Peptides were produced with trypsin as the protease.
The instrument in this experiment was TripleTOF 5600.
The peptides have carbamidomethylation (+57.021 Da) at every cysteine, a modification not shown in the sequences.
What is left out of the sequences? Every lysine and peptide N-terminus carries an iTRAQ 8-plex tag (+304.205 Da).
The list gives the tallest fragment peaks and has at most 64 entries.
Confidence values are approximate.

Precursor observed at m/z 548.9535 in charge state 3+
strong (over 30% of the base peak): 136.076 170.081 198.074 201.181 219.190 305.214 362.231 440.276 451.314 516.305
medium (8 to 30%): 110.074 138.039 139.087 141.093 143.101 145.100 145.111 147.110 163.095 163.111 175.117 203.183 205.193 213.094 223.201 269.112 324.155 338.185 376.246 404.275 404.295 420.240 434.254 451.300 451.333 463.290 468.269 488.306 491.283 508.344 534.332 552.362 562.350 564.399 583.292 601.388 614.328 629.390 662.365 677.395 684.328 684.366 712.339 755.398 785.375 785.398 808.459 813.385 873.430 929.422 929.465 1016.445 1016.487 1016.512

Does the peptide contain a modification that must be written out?
No, there is none to report.

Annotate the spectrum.
ion	m/z
y1	175.117
y2	338.185
y4	614.328
y6	785.398
y8	929.465
y9	1016.487
b1	362.231
b3	516.305
b4	629.390
a3	488.306
immonium Y	136.076
tag ion	305.214

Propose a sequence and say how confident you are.
GPGLSGSGNYLYR (firm, 99%)

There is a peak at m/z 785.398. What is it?
It is y6 at m/z 785.398: the last 6 residues (GNYLYR), charge 1+.

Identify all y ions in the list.
y1, y2, y4, y6, y8 and y9.